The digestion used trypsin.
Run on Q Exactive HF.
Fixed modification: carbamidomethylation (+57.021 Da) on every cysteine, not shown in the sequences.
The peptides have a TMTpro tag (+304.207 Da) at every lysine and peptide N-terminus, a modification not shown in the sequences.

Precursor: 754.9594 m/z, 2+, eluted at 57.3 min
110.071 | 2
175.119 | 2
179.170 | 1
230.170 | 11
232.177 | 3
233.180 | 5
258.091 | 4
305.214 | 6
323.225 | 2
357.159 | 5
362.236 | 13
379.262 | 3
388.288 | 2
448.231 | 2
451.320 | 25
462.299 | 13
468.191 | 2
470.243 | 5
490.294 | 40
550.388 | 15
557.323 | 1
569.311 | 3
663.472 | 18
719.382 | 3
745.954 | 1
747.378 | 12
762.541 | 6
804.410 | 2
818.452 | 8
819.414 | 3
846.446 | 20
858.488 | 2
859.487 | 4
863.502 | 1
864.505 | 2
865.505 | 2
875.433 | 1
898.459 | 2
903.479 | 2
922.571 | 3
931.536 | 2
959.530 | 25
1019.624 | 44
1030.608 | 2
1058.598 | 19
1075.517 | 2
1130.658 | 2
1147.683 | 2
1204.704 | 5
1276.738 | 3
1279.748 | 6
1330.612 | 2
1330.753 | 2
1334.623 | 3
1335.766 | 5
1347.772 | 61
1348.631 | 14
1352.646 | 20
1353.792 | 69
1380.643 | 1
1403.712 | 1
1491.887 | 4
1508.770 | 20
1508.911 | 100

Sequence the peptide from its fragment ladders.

With m/z 754.9594 and charge 2+, the precursor has a neutral mass of 1507.904 Da.

y series, read from the C-terminus, starting from water plus a proton (19.018):
y1 451.320: +432.302 = K(+304.21)
y2 550.388: +99.068 = V
y3 663.472: +113.084 = L/I
y4 762.541: +99.069 = V
y5 922.571: +160.030 = C(+57.02)
y6 1019.624: +97.053 = P
y7 1147.683: +128.059 = Q
Beyond the last y ion, up to the whole peptide (MH+): 361.23 = G with the terminal +304.21

b ladder (N-terminus first), start = proton (1.007):
b1 362.236: +361.229 = G with the terminal +304.21
b2 490.294: +128.058 = Q
b4 747.378: +257.084 = a gap that may be C(+57.02) + P, or E + Q (this step gives no order)
b5 846.446: +99.068 = V
b6 959.530: +113.084 = L/I
b7 1058.598: +99.068 = V
Delta mass, final b ion to full peptide (MH+ minus water): 432.30 = K(+304.21)

The assignment is GQPCVLVK, and calculation gives its mass as 1507.904 Da. The mass differences alone cannot distinguish L from I.

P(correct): 0.99
Fragment matches: {"1508.911": "p", "1019.624": "y6", "490.294": "b2", "451.320": "y1", "959.530": "b6", "846.446": "b5", "1058.598": "b7", "663.472": "y3", "550.388": "y2", "462.299": "a2", "362.236": "b1", "747.378": "b4", "818.452": "a5", "762.541": "y4", "305.214": "tag ion", "470.243": "internal PCVL", "357.159": "internal PCV", "719.382": "a4", "569.311": "internal PCVLV", "922.571": "y5", "931.536": "a6", "1130.658": "y7-NH3", "1030.608": "a7", "1147.683": "y7", "745.954": "p-H2O++"}